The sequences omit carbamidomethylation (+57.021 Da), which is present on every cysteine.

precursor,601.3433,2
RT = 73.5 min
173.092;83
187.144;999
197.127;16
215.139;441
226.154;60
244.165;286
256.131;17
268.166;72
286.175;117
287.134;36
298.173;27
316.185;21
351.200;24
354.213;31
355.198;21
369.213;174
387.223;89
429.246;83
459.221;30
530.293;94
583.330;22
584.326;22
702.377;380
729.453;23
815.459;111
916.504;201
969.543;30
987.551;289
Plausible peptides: {"TLATITATGQPK": "99%"}
Modifications: none | Elemental formula: C52H92N14O18 | Calculated monoisotopic mass: 1200.6714 Da | Error: +0.5 ppm | Share of listed intensity explained: 96% | Cleavages seen: 7 of 11 | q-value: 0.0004 | Order not fixed by the main ion series: T1-L2, T6-A7, G9-Q10, P11-K12
Identified fragments: int(AT) 173.092, a2+ 187.144, b2-H2O+ 197.127, b2+ 215.139, y2-H2O+ 226.154, y2+ 244.165, b3-H2O+ 268.166, b3+ 286.175, int(TGQ) 287.134, int(TIT-H2O) 298.173, int(TIT) 316.185, y3-H2O+ 354.213, y3-NH3+ 355.198, b4-H2O+ 369.213, b4+ 387.223, y4+ 429.246, y5+ 530.293, y7+ 702.377, y8+ 815.459, y9+ 916.504, y10-H2O+ 969.543, y10+ 987.551

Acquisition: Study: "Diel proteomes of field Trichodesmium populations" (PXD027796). The sample: organism: Trichodesmium; material: colonies of mixed morphology; setting: open ocean surface, subtropical Atlantic; extract: SDS protein extract, tryptic digest. The protease used was trypsin. For these measurements the instrument was Q Exactive HF.